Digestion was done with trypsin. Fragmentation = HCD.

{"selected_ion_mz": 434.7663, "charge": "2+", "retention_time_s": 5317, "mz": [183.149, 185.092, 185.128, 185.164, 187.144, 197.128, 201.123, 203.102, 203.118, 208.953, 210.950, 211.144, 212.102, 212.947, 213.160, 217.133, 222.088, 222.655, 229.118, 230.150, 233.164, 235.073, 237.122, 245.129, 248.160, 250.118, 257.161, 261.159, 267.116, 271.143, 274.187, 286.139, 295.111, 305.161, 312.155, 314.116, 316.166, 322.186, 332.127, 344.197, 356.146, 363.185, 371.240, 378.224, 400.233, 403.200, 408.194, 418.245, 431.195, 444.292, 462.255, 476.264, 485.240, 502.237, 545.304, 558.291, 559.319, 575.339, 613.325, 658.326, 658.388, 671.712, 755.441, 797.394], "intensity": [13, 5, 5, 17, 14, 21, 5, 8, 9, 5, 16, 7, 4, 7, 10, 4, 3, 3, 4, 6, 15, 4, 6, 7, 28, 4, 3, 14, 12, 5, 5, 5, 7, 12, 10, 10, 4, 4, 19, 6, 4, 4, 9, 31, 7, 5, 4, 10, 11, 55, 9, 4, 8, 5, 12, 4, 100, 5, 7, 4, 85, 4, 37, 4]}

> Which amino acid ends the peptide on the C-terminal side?
Arginine, R.

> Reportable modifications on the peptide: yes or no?
No, none.

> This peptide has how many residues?
8 residues long.

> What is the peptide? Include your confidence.
IPVDGLVR
ID confidence: secure
Could also be: n/a

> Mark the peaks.
a2+	183.149
internal-LV-CO	185.164
internal-PV	197.128
b2+	211.144
internal-LV	213.160
y2-NH3+	257.161
y2+	274.187
internal-DGL	286.139
internal-PVD	312.155
y7++	378.224
y4+	444.292
y5+	559.319
y6+	658.388
y7+	755.441